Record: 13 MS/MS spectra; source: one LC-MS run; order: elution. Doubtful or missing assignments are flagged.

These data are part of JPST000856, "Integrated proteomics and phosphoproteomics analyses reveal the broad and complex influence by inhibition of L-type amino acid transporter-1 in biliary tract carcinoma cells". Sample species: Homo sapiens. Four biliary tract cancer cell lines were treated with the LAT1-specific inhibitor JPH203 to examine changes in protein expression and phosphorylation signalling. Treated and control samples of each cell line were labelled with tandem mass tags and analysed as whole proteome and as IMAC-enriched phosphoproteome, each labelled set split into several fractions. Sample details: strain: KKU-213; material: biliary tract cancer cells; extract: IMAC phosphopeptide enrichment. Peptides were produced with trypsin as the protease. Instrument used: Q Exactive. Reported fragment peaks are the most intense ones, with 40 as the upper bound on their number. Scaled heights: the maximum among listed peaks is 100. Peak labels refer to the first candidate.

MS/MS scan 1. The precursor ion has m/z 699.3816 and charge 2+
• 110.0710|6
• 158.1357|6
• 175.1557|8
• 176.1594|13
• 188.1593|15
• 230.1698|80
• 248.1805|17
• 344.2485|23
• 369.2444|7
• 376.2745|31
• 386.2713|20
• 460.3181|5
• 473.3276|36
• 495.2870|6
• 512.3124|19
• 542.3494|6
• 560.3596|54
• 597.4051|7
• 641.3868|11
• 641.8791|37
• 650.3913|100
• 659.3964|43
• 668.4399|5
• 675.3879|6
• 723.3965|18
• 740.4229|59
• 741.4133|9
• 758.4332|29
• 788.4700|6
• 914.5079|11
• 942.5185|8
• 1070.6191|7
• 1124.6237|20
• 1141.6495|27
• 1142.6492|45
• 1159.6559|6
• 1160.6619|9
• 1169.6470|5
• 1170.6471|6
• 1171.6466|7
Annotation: 230.1698: tag ion, 376.2745: y1, 386.2713: b1, 473.3276: y2, 512.3124: b3-H3PO4, 542.3494: y3-H2O, 560.3596: y3, 650.3913: precursor-H3PO4²⁺, 675.3879: y4, 740.4229: b5-H3PO4, 788.4700: y5, 914.5079: y7-H3PO4
Candidates:
1. [TMT6plex]-RGS[Phospho]IDSPK[TMT6plex] - 95%
Modifications: a TMT 6/10/11-plex tag on the N-terminus, phosphorylation on S3 and a TMT 6/10/11-plex tag on K8
Chemical formula: C51[13C]8H103N14[15N]2O20P

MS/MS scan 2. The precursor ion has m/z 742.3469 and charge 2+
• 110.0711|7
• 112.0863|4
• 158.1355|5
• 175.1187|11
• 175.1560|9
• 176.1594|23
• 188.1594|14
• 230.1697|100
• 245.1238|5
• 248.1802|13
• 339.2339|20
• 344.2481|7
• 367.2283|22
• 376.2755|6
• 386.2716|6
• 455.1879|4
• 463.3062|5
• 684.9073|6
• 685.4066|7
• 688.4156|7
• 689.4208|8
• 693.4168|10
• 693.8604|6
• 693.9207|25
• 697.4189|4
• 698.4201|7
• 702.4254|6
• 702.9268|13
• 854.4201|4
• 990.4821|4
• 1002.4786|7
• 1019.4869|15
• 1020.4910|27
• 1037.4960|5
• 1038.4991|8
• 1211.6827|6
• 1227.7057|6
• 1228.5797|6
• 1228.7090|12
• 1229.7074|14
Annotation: 110.0711: imm. H, 112.0863: imm. R-NH3, 175.1187: y1, 230.1697: tag ion, 245.1238: y2-NH3, 339.2339: a1, 367.2283: b1, 1019.4869: y10-H3PO4
Candidates:
1. [TMT6plex]-HPS[Phospho]GSNVSFSR - 30%
2. [TMT6plex]-HPSGS[Phospho]NVSFSR - 20%
3. [TMT6plex]-HPSGSNVS[Phospho]FSR - 10%
4. something else - 40%

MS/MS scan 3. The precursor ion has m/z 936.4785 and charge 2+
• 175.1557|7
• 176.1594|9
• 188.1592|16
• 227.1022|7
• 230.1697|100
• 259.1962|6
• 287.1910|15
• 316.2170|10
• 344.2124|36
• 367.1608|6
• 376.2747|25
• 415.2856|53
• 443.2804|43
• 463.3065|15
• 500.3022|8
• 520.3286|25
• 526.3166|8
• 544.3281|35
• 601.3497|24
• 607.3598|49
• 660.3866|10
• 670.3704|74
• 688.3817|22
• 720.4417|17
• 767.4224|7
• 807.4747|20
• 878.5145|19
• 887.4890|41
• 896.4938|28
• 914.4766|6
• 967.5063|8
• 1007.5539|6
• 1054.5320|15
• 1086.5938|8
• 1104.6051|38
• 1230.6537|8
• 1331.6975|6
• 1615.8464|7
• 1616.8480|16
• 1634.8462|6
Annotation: 227.1022: int. PE, 230.1697: tag ion, 259.1962: a1, 287.1910: b1, 316.2170: a2, 344.2124: b2, 376.2747: y1, 415.2856: a3, 443.2804: b3, 463.3065: y2, 520.3286: y3, 526.3166: b4-H2O, 544.3281: b4, 601.3497: b5, 607.3598: y4, 670.3704: b6-H3PO4, 720.4417: y5, 767.4224: b7-H3PO4, 807.4747: y6, 878.5145: y7, 887.4890: precursor-H3PO4²⁺, 967.5063: b9-H3PO4, 1007.5539: y8, 1054.5320: b10-H3PO4, 1086.5938: y9-H2O, 1104.6051: y9, 1230.6537: y11-H3PO4, 1331.6975: y12-H3PO4
Candidates:
1. [TMT6plex]-GGVTGS[Phospho]PEASISGSK[TMT6plex] - 99%
Modifications: a TMT 6/10/11-plex tag on the N-terminus, phosphorylation on S6 and a TMT 6/10/11-plex tag on K15
Chemical formula: C70[13C]8H133N18[15N]2O30P

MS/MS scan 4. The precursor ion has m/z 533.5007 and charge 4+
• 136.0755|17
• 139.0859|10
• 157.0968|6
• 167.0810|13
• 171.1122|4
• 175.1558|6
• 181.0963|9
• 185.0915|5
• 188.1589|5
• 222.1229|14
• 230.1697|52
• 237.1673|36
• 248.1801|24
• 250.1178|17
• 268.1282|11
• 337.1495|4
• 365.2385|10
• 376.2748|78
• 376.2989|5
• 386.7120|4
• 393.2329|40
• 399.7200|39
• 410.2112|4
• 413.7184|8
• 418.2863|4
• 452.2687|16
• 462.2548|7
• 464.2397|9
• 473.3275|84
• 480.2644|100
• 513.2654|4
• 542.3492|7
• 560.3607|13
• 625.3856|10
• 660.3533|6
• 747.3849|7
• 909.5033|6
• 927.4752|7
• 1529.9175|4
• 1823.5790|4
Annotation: 136.0755: imm. Y, 157.0968: int. SP-CO, 167.0810: int. SP-H2O, 185.0915: int. SP, 230.1697: tag ion, 237.1673: y2²⁺, 365.2385: a1, 376.2748: y1, 393.2329: b1, 452.2687: a2, 462.2548: b2-H2O, 473.3275: y2, 480.2644: b2, 542.3492: y3-H2O, 560.3607: y3, 660.3533: b4-H2O, 747.3849: b5-H3PO4
Candidates:
1. [TMT6plex]-YSPTS[Phospho]PTYS[Phospho]PTSPK[TMT6plex] - 35%
2. [TMT6plex]-YSPTS[Phospho]PT[Phospho]YSPTSPK[TMT6plex] - 10%
3. [TMT6plex]-YSPTS[Phospho]PTYSPT[Phospho]SPK[TMT6plex] - 5%
4. [TMT6plex]-YSPT[Phospho]SPTYS[Phospho]PTSPK[TMT6plex] - 5%
5. something else - 45%

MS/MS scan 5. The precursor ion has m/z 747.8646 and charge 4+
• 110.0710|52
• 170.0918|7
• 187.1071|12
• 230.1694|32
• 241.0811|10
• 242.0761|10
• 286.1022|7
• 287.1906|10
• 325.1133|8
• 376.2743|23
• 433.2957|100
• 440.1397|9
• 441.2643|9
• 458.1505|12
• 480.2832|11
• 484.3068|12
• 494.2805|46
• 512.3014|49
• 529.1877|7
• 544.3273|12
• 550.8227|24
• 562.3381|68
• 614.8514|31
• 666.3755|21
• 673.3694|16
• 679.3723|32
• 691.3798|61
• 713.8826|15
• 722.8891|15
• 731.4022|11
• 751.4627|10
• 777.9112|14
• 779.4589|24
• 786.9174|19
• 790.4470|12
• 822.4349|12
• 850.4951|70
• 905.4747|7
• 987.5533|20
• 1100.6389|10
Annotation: 110.0710: imm. H, 230.1694: tag ion, 287.1906: b1, 376.2743: y1, 433.2957: y2, 441.2643: b3, 484.3068: a4, 494.2805: b9²⁺, 512.3014: b4, 544.3273: y3-H2O, 550.8227: b10²⁺, 562.3381: y3, 614.8514: b11²⁺, 666.3755: b6, 673.3694: y4-H2O, 679.3723: b12²⁺, 691.3798: y4, 713.8826: b13-H2O²⁺, 722.8891: b13²⁺, 751.4627: a7, 777.9112: b14-H2O²⁺, 779.4589: b7, 786.9174: b14²⁺, 790.4470: y5, 822.4349: b15²⁺, 850.4951: b8, 905.4747: y6, 987.5533: b9, 1100.6389: b10
Candidates:
1. [TMT6plex]-GPGAPGLAHLQESQAGS[Phospho]DTDVEEGK[TMT6plex] - 55%
2. [TMT6plex]-GPGAPGLAHLQESQAGSDT[Phospho]DVEEGK[TMT6plex] - 40%

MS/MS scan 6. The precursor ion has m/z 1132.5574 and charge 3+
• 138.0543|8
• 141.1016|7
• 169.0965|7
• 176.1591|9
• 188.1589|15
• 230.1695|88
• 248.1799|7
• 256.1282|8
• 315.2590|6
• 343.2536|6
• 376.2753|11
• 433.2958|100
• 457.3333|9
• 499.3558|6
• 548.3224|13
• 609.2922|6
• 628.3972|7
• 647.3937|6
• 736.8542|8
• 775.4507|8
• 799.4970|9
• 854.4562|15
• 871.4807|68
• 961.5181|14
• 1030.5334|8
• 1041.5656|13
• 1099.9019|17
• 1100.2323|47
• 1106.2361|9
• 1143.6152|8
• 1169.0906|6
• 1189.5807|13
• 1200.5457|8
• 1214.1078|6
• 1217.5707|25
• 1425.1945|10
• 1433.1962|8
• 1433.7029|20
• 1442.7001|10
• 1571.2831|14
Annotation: 141.1016: int. PA-CO, 169.0965: int. PA, 230.1695: tag ion, 256.1282: int. PAS, 315.2590: a1, 343.2536: b1, 376.2753: y1, 433.2958: y2, 499.3558: b2, 548.3224: y3, 609.2922: b8²⁺, 628.3972: b3, 647.3937: y4, 736.8542: b11²⁺, 775.4507: y5, 854.4562: b5-NH3, 871.4807: b5, 961.5181: y7, 1030.5334: y8-H3PO4, 1099.9019: precursor-H3PO4³⁺, 1100.2323: precursor-H3PO4³⁺ 13C, 1143.6152: y9-H3PO4, 1169.0906: b20-H3PO4²⁺, 1189.5807: a8, 1200.5457: b8-NH3, 1214.1078: y22-H3PO4²⁺, 1217.5707: b8, 1433.1962: b25-H3PO4²⁺, 1433.7029: b25-H3PO4²⁺ 13C
Candidates:
1. [TMT6plex]-LREQDC[Carbamidomethyl]GEPASPAASISRLS[Phospho]GEQVDGK[TMT6plex] - 80%
2. [TMT6plex]-LREQDC[Carbamidomethyl]GEPASPAASIS[Phospho]RLSGEQVDGK[TMT6plex] - 10%
3. [TMT6plex]-LREQDC[Carbamidomethyl]GEPASPAAS[Phospho]ISRLSGEQVDGK[TMT6plex] - 10%

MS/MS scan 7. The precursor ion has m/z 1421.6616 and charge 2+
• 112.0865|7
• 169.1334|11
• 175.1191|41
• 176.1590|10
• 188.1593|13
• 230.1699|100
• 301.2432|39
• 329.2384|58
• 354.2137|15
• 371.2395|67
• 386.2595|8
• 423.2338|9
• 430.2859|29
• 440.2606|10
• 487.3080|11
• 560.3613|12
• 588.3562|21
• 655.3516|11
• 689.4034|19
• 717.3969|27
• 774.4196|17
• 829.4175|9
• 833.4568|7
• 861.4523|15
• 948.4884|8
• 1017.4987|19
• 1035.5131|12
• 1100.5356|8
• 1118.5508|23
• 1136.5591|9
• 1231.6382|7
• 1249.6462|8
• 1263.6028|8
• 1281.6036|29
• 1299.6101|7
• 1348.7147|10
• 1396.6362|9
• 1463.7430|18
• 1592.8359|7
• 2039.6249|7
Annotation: 112.0865: imm. R-NH3, 175.1191: y1, 230.1699: tag ion, 301.2432: a1, 329.2384: b1, 354.2137: y3-NH3, 371.2395: y3, 430.2859: b2, 440.2606: y4-H3PO4, 487.3080: b3, 560.3613: a4, 588.3562: b4, 655.3516: y7-H3PO4, 689.4034: a5, 717.3969: b5, 774.4196: b6, 829.4175: y9-H3PO4, 833.4568: a7, 861.4523: b7, 948.4884: b8, 1017.4987: b9-H2O, 1035.5131: b9, 1118.5508: b10-H2O, 1136.5591: b10, 1231.6382: b11-H2O, 1249.6462: b11, 1281.6036: y13-H3PO4, 1348.7147: b12, 1396.6362: y14-H3PO4, 1463.7430: b13
Candidates:
1. [TMT6plex]-VTGTEGSSSTLVDYTSTSSTGGS[Phospho]PVR - 95%
Modifications: a TMT 6/10/11-plex tag on the N-terminus and phosphorylation on S23
Chemical formula: C111[13C]4H190N30[15N]O50P

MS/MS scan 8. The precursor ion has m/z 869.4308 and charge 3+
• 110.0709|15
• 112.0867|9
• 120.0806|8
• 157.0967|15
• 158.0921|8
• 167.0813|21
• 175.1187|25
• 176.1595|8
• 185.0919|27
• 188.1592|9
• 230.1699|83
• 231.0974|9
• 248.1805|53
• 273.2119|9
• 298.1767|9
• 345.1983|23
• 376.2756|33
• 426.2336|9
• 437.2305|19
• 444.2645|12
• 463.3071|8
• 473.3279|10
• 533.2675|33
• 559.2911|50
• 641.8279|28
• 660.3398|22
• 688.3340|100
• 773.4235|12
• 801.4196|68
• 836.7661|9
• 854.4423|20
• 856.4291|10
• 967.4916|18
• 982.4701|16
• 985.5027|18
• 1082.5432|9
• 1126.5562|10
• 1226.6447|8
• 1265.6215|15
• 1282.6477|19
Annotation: 112.0867: imm. R-NH3, 157.0967: int. VG, 158.0921: y1-NH3, 167.0813: int. PS-H2O, 175.1187: y1, 185.0919: int. PS, 230.1699: tag ion, 298.1767: int. LPS, 345.1983: b1, 426.2336: int. PSLQ, 437.2305: y8²⁺, 444.2645: b2, 533.2675: y5, 559.2911: b3, 641.8279: y13-H3PO4²⁺, 660.3398: a4, 688.3340: b4, 773.4235: a5, 801.4196: b5, 836.7661: precursor-H3PO4³⁺, 854.4423: y17-H3PO4²⁺, 856.4291: y8-NH3, 967.4916: b7-H2O, 985.5027: b7, 1082.5432: y21-H3PO4²⁺, 1226.6447: b9, 1282.6477: y13-H3PO4
Candidates:
1. [TMT6plex]-DVDELPSLQPSVGS[Phospho]PSRPSSSR - 70%
2. [TMT6plex]-DVDELPSLQPS[Phospho]VGSPSRPSSSR - 20%

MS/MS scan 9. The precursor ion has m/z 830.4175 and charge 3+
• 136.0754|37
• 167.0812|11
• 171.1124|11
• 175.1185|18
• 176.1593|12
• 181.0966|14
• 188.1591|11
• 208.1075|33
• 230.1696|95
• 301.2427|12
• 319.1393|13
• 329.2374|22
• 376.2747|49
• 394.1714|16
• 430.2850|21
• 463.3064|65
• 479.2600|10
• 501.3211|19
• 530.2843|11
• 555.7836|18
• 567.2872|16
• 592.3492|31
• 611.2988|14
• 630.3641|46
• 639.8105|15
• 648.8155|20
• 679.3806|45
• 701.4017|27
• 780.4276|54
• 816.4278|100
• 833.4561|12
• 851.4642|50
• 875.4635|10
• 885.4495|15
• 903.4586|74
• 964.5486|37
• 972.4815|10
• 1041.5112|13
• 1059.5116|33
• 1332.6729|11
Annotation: 171.1124: int. GI, 230.1696: tag ion, 301.2427: a1, 329.2374: b1, 376.2747: y1, 430.2850: b2, 463.3064: y2, 501.3211: b3, 592.3492: y3, 630.3641: b4, 679.3806: y4, 701.4017: b5, 780.4276: y5, 816.4278: b6, 833.4561: y6-H2O, 851.4642: y6, 875.4635: a7, 885.4495: b7-H2O, 903.4586: b7, 964.5486: y7, 972.4815: b8-H2O, 1059.5116: b9-H3PO4
Candidates:
1. [TMT6plex]-VTAEADSSS[Phospho]PTGILATSESK[TMT6plex] - 85%
2. [TMT6plex]-VTAEADSSSPT[Phospho]GILATSESK[TMT6plex] - 5%
3. [TMT6plex]-VTAEADSS[Phospho]SPTGILATSESK[TMT6plex] - 5%
Modifications: a TMT 6/10/11-plex tag on the N-terminus, phosphorylation on S9 and a TMT 6/10/11-plex tag on K20
Chemical formula: C96[13C]8H176N23[15N]2O42P

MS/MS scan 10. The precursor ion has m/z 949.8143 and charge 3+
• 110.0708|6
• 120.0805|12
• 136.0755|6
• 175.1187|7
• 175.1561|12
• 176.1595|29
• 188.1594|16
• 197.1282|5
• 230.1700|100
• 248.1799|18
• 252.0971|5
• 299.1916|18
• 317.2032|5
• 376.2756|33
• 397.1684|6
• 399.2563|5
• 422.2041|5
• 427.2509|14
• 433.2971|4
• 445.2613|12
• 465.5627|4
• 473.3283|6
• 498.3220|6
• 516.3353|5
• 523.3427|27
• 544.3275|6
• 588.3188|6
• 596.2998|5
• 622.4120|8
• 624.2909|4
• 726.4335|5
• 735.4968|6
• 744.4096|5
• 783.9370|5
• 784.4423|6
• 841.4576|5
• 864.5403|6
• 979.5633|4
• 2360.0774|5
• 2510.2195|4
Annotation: 120.0805: imm. F, 230.1700: tag ion, 376.2756: y1, 397.1684: b1, 427.2509: b2-H3PO4, 523.3427: y2, 588.3188: int. DDK[TMT6plex], 596.2998: a3, 622.4120: y3, 624.2909: b3, 726.4335: y8²⁺, 735.4968: y4, 783.9370: y9²⁺, 784.4423: y9²⁺ 13C, 841.4576: y10²⁺, 864.5403: y5, 979.5633: y6
Candidates:
1. [TMT6plex]-S[Phospho]QVAELNDDDK[TMT6plex]DDEIVFK[TMT6plex] - 99%
Modifications: a TMT 6/10/11-plex tag on the N-terminus, phosphorylation on S1, a TMT 6/10/11-plex tag on K11 and a TMT 6/10/11-plex tag on K18
Chemical formula: C112[13C]12H199N25[15N]3O45P

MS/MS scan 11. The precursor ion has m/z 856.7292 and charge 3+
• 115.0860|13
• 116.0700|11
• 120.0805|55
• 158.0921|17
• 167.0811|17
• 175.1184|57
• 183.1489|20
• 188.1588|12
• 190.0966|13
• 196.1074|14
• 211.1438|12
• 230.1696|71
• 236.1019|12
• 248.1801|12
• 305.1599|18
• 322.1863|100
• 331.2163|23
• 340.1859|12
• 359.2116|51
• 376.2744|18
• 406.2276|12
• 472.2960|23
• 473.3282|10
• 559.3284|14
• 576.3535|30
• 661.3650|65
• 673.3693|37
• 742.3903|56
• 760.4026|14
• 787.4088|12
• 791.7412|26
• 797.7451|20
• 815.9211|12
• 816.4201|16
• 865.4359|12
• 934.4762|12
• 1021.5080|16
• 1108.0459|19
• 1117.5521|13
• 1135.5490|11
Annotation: 120.0805: imm. F, 158.0921: y1-NH3, 175.1184: y1, 183.1489: int. PL-CO, 211.1438: int. PL, 230.1696: tag ion, 305.1599: y2-NH3, 322.1863: y2, 331.2163: a1, 340.1859: int. PLE, 359.2116: b1, 472.2960: b2, 559.3284: b3, 661.3650: y5, 673.3693: b4, 742.3903: b5-H3PO4, 787.4088: y7-H3PO4, 815.9211: y14-H3PO4²⁺, 816.4201: y14-H3PO4²⁺ 13C, 934.4762: y8-H3PO4, 1021.5080: y9-H3PO4, 1135.5490: y10-H3PO4
Candidates:
1. [TMT6plex]-ELSNS[Phospho]PLRENSFGS[Phospho]PLEFR - 98%
Modifications: a TMT 6/10/11-plex tag on the N-terminus, phosphorylation on S5 and phosphorylation on S14
Chemical formula: C103[13C]4H169N28[15N]O40P2

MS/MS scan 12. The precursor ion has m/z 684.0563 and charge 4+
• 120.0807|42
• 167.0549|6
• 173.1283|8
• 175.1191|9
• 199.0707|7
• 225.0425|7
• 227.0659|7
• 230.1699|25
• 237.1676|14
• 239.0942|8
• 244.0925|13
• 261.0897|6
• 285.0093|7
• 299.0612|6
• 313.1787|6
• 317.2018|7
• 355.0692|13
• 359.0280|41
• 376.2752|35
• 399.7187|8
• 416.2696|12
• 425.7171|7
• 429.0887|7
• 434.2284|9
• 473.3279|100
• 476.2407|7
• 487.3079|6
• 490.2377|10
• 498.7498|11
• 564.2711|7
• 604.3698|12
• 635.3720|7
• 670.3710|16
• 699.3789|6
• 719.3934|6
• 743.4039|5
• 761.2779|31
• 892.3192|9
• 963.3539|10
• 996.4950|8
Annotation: 120.0807: imm. F, 230.1699: tag ion, 237.1676: y2²⁺, 244.0925: int. QD, 261.0897: int. EM, 317.2018: b1, 376.2752: y1, 416.2696: b2, 473.3279: y2, 487.3079: b3, 604.3698: y3, 670.3710: b5-H3PO4, 719.3934: y4
Candidates:
1. [TMT6plex]-SVAS[Phospho]NQS[Phospho]EMEFSSLQDMPK[TMT6plex] - 40%
2. [TMT6plex]-SVAS[Phospho]NQSEMEFSS[Phospho]LQDMPK[TMT6plex] - 25%
3. [TMT6plex]-SVAS[Phospho]NQSEMEFS[Phospho]SLQDMPK[TMT6plex] - 20%
4. something else - 15%

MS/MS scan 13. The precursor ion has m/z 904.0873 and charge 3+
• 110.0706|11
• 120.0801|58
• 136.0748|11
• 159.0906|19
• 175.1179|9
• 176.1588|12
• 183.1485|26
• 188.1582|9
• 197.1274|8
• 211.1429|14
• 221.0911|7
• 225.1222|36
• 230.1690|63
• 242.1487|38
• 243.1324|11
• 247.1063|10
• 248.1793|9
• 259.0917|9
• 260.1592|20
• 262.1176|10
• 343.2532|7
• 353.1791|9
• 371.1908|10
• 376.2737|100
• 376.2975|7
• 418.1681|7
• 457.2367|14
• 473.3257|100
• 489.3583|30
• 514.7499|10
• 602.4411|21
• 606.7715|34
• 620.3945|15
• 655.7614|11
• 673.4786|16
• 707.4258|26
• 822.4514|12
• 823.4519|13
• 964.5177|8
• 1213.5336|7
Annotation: 120.0801: imm. F, 136.0748: imm. Y, 183.1485: int. PL-CO, 211.1429: int. PL, 221.0911: int. YG, 225.1222: b2-H2O, 230.1690: tag ion, 242.1487: int. LQ, 243.1324: b2, 259.0917: int. EE, 353.1791: b3-H2O, 371.1908: b3, 376.2737: y1, 473.3257: y2, 620.3945: y3, 707.4258: y4, 822.4514: y5, 964.5177: y7
Candidates:
1. [Acetyl]-SLQYGAEET[Phospho]PLAGSYGAADSFPK[TMT6plex] - 50%
2. [Acetyl]-SLQYGAEETPLAGS[Phospho]YGAADSFPK[TMT6plex] - 25%
3. [Acetyl]-SLQYGAEETPLAGSY[Phospho]GAADSFPK[TMT6plex] - 5%
4. something else - 20%